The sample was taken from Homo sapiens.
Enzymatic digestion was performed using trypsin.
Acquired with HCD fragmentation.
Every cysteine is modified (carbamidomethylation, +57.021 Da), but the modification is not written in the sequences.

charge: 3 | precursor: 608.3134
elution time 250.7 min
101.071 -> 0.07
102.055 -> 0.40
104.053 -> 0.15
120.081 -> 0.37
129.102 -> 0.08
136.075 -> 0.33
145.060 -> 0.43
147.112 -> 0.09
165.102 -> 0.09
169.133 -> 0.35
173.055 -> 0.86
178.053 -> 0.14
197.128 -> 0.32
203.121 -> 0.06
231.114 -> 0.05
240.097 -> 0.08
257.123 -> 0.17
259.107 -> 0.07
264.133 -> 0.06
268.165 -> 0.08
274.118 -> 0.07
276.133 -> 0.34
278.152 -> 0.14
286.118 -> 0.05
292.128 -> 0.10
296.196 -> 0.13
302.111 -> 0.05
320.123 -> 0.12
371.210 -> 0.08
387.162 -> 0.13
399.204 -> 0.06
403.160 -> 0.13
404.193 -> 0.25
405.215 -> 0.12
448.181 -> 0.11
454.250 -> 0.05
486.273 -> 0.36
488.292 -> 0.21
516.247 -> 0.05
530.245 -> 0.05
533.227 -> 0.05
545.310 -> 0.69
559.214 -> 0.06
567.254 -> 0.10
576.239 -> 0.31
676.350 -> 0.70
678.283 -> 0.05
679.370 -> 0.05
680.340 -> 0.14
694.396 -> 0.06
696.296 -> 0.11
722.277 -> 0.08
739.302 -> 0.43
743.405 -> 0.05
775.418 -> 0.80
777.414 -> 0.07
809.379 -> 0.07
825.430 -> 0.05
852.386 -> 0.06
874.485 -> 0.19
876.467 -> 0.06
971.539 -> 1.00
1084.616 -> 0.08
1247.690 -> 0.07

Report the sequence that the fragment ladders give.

The neutral mass is 1821.918 Da for the 3+ precursor at m/z 608.3134.

y series | from C-terminus | start H2O + H+ (19.018):
y1 147.112: +128.094 = K
y2 278.152: +131.040 = M
y4 488.292: +210.140 = perhaps L/I + P (order unknown)
y5 545.310: +57.018 = G
y6 676.350: +131.040 = M
y7 775.418: +99.068 = V
y8 874.485: +99.067 = V
y9 971.539: +97.054 = P
y10 1084.616: +113.077 = L/I
y11 1247.690: +163.074 = Y
Gap from the last y ion to MH+: 575.24 = a gap of unknown composition

b ladder (N-terminus first), start = proton (1.007):
b 173.055: +172.048 = perhaps D + G (order unknown)
b 320.123: +147.068 = F
b 448.181: +128.058 = Q
b 576.239: +128.058 = Q
b 739.302: +163.063 = Y
b 852.386: +113.084 = L/I

These singly charged ions give only part of the sequence: [172.048 Da]FQQYLPVVMG[210.140 Da]MK. Mass does not tell L from I, so L stands for either.

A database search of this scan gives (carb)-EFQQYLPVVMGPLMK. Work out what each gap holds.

172.048 Da is (carb)-E, whose residues add up to 172.048.
210.140 Da is PL, whose residues add up to 210.137.
Peptide mass: 1821.916 Da (calculated).

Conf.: firm, 99%
Peak labels: 147.112 -> y1 | 278.152 -> y2 | 488.292 -> y4 | 545.310 -> y5 | 676.350 -> y6 | 775.418 -> y7 | 874.485 -> y8 | 971.539 -> y9 | 486.273 -> y9^2 | 1084.616 -> y10 | 1247.690 -> y11 | 173.055 -> b1 | 320.123 -> b2 | 448.181 -> b3 | 576.239 -> b4 | 739.302 -> b5 | 852.386 -> b6 | 129.102 -> y1-18 | 302.111 -> b2-18 | 559.214 -> b4-17 | 722.277 -> b5-17 | 145.060 -> a1 | 292.128 -> a2 | 169.133 -> internal PV-28 | 197.128 -> internal PV | 203.121 -> internal VM-28 | 231.114 -> internal VM | 257.123 -> internal QQ | 268.165 -> internal GPL | 276.133 -> internal FQ | 296.196 -> internal PVV | 399.204 -> internal MGPL | 404.193 -> internal FQQ | 567.254 -> internal FQQY | 101.071 -> immonium Q | 102.055 -> immonium E | 104.053 -> immonium M | 120.081 -> immonium F | 136.075 -> immonium Y